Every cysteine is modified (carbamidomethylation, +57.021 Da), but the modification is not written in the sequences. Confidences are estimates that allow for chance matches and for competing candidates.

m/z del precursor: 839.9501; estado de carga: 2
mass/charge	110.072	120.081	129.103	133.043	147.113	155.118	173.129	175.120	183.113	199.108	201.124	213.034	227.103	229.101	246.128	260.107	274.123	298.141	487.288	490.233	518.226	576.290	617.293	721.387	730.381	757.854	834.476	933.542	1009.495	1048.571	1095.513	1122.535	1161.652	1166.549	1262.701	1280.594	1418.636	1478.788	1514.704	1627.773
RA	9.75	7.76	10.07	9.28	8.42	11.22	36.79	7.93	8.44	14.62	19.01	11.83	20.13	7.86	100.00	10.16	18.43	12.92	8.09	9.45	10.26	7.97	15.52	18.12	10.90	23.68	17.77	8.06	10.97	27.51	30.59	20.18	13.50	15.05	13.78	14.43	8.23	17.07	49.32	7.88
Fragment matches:
* 147.113 = y1 +K
* 487.288 = y5
* 721.387 = y7 +SF
* 834.476 = y8 +L
* 933.542 = y9 +V
* 1048.571 = y10 +D
* 1161.652 = y11 +L
* 1262.701 = y12 +T
* 1478.788 = y14 +SE
* 201.124 = b2 +TV
* 129.103 = y1-H2O
* 183.113 = b2-H2O
* 173.129 = a2
* 120.081 = imm F
Sequences that fit: {"TVSETLDVLSFSGPVK": "near certain, 99%"}
Elemental formula: C75H123N17O26 | Theoretical neutral mass: 1677.8825 Da | Precursor error: +1.9 ppm | Explained intensity: 31% | Backbone bonds with an ion: 9 of 15 | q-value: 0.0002 | From protein: Beta-galactosidase (glb1, A0A8M2B6W2) | Position in protein: 378-393 | Species: Danio rerio | Observed mass: 1677.886 Da | Residues the ladder does not order: T1-V2, S3-E4, S10-F11, S12-V15

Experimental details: Organism: Danio rerio. Sample conditions: material: gastrointestinal tract. Proteolytic enzyme: trypsin. The measurements used Q Exactive HF as the mass spectrometer and HCD for fragmentation.